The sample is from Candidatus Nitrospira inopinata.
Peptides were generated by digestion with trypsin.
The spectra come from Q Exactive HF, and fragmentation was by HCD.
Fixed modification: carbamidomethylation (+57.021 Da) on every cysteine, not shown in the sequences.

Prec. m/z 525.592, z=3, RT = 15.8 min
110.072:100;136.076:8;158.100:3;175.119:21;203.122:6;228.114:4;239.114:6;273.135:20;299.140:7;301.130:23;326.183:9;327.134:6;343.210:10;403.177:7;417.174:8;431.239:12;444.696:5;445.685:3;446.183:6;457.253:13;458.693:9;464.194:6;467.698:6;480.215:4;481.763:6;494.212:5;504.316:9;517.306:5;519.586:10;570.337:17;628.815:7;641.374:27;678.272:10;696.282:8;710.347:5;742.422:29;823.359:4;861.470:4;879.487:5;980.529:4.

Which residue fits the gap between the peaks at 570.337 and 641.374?
The separation is 71.037, consistent with alanine (A) at residue mass 71.037.

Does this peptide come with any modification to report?
No, there is none to report.

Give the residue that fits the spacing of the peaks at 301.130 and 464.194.
It works out to 163.064, which fits tyrosine (Y) (residue mass 163.063).

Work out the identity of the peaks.
175.119,y1
343.210,y3
457.253,y4
570.337,y5
641.374,y6
742.422,y7
879.487,y8
980.529,y9
301.130,b2
464.194,b3
696.282,b5
417.174,b6++
467.698,b7++
326.183,y3-NH3
861.470,y8-H2O
431.239,y8-H2O++
481.763,y9-H2O++
628.815,y11-H2O++
710.347,y12-H2O++
446.183,b3-H2O
678.272,b5-H2O
458.693,b7-H2O++
494.212,b8-H2O++
273.135,a2
519.586,precursor-H2O+++
239.114,int. TH
299.140,int. YY-CO
327.134,int. YY
110.072,immonium H
136.076,immonium Y

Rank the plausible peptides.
{"HYYMTHTAINPAR": "secure, 99%"}

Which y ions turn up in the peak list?
y1, y3, y4, y5, y6, y7, y8 and y9.